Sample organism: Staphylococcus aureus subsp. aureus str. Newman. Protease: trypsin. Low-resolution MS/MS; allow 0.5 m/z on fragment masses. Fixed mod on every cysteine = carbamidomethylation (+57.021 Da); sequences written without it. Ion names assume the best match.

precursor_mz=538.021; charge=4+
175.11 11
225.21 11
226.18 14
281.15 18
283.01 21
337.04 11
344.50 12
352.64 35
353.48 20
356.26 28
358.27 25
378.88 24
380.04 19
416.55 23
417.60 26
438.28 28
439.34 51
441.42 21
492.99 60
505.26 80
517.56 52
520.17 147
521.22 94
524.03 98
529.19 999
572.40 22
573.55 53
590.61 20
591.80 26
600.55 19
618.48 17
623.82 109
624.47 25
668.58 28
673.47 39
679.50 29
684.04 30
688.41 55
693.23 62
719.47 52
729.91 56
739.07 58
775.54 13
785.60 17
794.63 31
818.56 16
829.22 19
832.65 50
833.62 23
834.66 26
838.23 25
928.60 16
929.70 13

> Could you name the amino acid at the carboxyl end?
Lysine (K).

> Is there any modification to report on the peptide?
No, nothing to report.

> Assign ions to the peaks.
524.03 -> y9^2; 623.82 -> y11^2 +TV; 688.41 -> y12^2 +E; 739.07 -> y13^2 +T; 358.27 -> b3 +KND; 673.47 -> b6 +VSE; 572.40 -> y5-H2O

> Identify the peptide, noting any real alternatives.
  KNDVSETETVNIDNKDTVK: confident